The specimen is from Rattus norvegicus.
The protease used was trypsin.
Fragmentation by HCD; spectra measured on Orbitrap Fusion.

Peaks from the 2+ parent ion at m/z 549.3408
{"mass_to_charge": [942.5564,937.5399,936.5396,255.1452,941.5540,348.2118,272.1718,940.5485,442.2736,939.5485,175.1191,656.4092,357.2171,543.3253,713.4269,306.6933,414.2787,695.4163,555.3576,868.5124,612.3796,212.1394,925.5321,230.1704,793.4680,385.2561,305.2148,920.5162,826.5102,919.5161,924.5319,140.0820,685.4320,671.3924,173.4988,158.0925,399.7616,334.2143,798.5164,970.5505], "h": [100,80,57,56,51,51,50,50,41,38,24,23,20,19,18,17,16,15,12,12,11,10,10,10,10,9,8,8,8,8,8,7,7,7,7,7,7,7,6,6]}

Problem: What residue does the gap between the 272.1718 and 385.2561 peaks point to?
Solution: Observed difference: 113.0843. Matching residue: leucine or isoleucine (L/I). Residue mass: 113.0841.

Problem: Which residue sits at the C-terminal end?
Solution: Arginine [R].

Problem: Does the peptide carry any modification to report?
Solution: Yes, this peptide has a TMTpro tag on the N-terminus.

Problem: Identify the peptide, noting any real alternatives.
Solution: (tmtpro)-HLGTIPR (prob. 99%)

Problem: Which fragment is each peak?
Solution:
y(1)-NH3: 158.0925
y(1): 175.1191
y(2)-NH3: 255.1452
y(2): 272.1718
intact tag: 305.2148
b(4)-H2O^2+: 348.2118
b(4)^2+: 357.2171
y(3): 385.2561
a(1): 414.2787
b(1): 442.2736
y(5): 543.3253
b(2): 555.3576
b(3): 612.3796
y(6): 656.4092
a(4): 685.4320
b(4)-H2O: 695.4163
b(4): 713.4269
a(5): 798.5164
b(5): 826.5102

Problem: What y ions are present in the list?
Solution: y1, y2, y3, y5 and y6.

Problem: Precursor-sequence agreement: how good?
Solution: Calculated m/z: 549.3412; error: -0.7 ppm.

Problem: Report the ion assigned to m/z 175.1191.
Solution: m/z 175.1191, ion y(1), the last residue (R), charge 1+.

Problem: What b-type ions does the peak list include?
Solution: b1, b2, b3, b4 and b5.